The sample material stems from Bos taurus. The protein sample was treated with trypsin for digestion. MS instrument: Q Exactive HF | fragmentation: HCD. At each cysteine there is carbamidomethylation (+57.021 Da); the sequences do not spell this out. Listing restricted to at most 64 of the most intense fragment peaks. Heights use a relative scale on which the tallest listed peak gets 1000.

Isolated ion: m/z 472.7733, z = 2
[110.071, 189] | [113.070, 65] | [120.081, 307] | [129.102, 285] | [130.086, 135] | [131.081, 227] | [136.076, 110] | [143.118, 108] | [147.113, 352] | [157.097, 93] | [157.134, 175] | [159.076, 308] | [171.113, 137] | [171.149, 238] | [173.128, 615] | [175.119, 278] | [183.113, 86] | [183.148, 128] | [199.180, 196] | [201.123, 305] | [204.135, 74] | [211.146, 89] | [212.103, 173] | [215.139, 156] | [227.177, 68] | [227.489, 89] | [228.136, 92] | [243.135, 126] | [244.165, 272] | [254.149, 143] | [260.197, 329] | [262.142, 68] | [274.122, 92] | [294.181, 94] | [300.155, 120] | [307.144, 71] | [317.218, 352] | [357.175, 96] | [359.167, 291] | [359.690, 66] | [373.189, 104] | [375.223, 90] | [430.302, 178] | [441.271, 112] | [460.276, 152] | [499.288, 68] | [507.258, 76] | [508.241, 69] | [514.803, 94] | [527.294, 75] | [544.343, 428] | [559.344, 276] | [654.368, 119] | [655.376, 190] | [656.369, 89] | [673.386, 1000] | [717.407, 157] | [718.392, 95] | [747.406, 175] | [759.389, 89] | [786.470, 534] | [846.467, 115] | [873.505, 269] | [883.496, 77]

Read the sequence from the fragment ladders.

At charge 2+, a precursor m/z of 472.7733 gives a neutral mass of 943.532 Da.

y series (read from the C-terminus; start 19.018, water plus a proton):
y1 147.113: +128.095 = K
y2 260.197: +113.084 = L/I
y3 317.218: +57.021 = G
y4 430.302: +113.084 = L/I
y5 544.343: +114.041 = N
y6 673.386: +129.043 = E
y7 786.470: +113.084 = L/I
y8 873.505: +87.035 = S
Remaining mass between the last y ion and MH+: 71.03 = A

We match the spectrum to ASLENLGLK, calculated mass 943.534 Da. The ladders do not distinguish L from I.

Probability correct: 99%
Annotation: 147.113: y1; 260.197: y2; 317.218: y3; 430.302: y4; 544.343: y5; 673.386: y6; 786.470: y7; 873.505: y8; 159.076: b2; 129.102: y1-H2O; 130.086: y1-NH3; 655.376: y6-H2O; 656.369: y6-NH3; 254.149: b3-H2O; 131.081: a2; 244.165: a3; 143.118: int(LG-CO); 171.113: int(LG); 173.128: int(SL-CO); 183.113: int(SL-H2O); 201.123: int(SL); 215.139: int(LE-CO); 228.136: int(NL); 243.135: int(LE); 357.175: int(LEN)